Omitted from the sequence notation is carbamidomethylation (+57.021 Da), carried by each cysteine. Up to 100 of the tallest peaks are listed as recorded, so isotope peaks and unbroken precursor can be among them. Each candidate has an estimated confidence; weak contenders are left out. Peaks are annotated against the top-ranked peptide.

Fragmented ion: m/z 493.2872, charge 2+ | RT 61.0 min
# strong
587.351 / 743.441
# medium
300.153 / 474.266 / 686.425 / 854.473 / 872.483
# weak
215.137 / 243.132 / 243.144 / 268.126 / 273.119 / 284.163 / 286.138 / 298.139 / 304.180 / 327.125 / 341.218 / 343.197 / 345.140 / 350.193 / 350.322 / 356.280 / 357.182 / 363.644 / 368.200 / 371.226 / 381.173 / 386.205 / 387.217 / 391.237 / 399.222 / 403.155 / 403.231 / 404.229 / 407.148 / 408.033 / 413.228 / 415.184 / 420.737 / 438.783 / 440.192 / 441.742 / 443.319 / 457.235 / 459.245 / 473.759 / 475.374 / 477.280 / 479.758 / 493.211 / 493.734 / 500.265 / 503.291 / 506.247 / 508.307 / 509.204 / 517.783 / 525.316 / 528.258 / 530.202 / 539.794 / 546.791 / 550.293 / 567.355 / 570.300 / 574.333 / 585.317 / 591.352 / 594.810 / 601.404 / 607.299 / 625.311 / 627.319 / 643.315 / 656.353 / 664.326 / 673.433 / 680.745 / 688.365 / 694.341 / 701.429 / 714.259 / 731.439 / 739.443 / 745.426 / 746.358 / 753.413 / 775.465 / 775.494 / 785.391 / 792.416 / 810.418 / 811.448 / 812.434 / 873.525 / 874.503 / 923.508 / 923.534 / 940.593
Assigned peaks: y3 +IDR = 403.23 | y4 +A = 474.27 | y5 +L = 587.35 | y6 +V = 686.43 | y7 +G = 743.44 | y8 +E = 872.48 | b2 +LE = 243.13 | b3 +G = 300.15 | b4 +V = 399.22 | b8 = 811.45 | y2-NH3 = 273.12 | y3-NH3 = 386.21 | y4-NH3 = 457.24 | y8-H2O = 854.47 | a2 = 215.14 | a4 = 371.23 | internal-EGV-H2O = 268.13 | internal-EGV = 286.14 | internal-GVLA = 341.22
Plausible peptides:
1) LEGVLAIDR, probability 0.99
Chemical formula: C43H76N12O14
Bonds covered: 7 of 8
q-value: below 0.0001
Protein match: Glycerol-3-phosphate dehydrogenase, mitochondrial (gut2, O14400)
Organism: Schizosaccharomyces pombe
Measured neutral mass: 984.560 Da
Order not fixed by the main ion series: I7-D8

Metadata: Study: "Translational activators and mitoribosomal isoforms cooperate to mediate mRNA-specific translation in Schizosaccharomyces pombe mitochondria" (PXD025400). Species sampled: Schizosaccharomyces pombe 927. The study identifies translational activators (Cbp7, Cbp8) and partners controlling Cytb and Cox1 synthesis in fission yeast mitochondria. cMyc-tagged Cbp7, Mrh5 and Ppr4 were immunoprecipitated from mitochondrial extracts, with an untagged wild type as control, and co-purifying proteins were identified by LC-MS/MS. Conditions of this sample: material: mitochondria; extract: anti-cMyc immunoprecipitate. Protein digestion was performed with trypsin. Instrument for these spectra: timsTOF Pro.